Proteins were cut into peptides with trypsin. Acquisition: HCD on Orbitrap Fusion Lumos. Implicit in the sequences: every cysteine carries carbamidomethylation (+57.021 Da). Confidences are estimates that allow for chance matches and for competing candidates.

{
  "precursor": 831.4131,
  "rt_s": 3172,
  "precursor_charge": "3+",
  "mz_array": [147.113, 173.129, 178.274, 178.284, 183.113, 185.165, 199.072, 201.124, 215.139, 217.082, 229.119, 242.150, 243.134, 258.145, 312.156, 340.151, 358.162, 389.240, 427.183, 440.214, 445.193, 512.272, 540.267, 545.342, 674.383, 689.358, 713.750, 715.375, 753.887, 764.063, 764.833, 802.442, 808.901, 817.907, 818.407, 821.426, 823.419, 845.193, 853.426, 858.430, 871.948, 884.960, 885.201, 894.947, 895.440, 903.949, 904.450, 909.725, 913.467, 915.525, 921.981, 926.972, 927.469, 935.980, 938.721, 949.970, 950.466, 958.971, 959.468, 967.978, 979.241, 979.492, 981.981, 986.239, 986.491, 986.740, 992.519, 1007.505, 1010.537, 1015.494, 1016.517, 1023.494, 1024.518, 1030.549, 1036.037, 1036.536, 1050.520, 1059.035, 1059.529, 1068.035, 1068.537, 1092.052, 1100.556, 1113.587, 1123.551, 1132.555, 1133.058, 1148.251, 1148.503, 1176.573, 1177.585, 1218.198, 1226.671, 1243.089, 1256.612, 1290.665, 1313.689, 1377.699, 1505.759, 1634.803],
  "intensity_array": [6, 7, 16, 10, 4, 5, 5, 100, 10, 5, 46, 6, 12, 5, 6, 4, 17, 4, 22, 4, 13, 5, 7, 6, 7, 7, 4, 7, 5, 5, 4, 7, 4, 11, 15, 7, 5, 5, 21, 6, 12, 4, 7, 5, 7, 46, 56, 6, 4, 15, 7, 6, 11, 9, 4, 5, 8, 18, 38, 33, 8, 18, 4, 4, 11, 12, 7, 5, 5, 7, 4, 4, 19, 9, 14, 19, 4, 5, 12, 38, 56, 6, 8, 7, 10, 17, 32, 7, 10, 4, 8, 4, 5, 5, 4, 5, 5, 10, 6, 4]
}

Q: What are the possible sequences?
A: DLESLQTAEQSLM[Oxidation]DLQERLEK (high)

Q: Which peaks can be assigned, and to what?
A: 147.113 y1 +K, 389.240 y3 +LE, 545.342 y4 +R, 674.383 y5 +E, 802.442 y6 +Q, 915.525 y7 +L, 1030.549 y8 +D, 1177.585 y9 +M[Oxidation], 1290.665 y10 +L, 1377.699 y11 +S, 689.358 y11^2, 1505.759 y12 +Q, 1634.803 y13 +E, 817.907 y13^2, 853.426 y14^2 +A, 903.949 y15^2 +T, 967.978 y16^2 +Q, 1024.518 y17^2 +L, 1068.035 y18^2 +S, 1132.555 y19^2 +E, 229.119 b2 +DL, 358.162 b3 +E, 445.193 b4 +S, 258.145 y2-H2O, 1113.587 y9-CH4SO, 1226.671 y10-CH4SO, 808.901 y13-H2O^2, 821.426 y14-CH4SO^2, 871.948 y15-CH4SO^2, 894.947 y15-H2O^2, 895.440 y15-NH3^2, 935.980 y16-CH4SO^2, 958.971 y16-H2O^2, 959.468 y16-NH3^2, 992.519 y17-CH4SO^2, 1036.037 y18-CH4SO^2, 1059.035 y18-H2O^2, 1059.529 y18-NH3^2, 1100.556 y19-CH4SO^2, 1123.551 y19-H2O^2, 340.151 b3-H2O, 427.183 b4-H2O, 540.267 b5-H2O, 201.124 a2, 199.072 internal ES-H2O, 215.139 internal LE-CO, 217.082 internal ES, 242.150 internal LQ, 243.134 internal LE, 818.407 y13^2+i, 904.450 y15^2+i, 1036.536 y18-CH4SO^2+i, 1068.537 y18^2+i, 1133.058 y19^2+i

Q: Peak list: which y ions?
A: y1, y3, y4, y5, y6, y7, y8, y9, y10, y11, y12, y13, y14, y15, y16, y17, y18 and y19.

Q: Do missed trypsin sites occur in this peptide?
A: missed=1; after R18.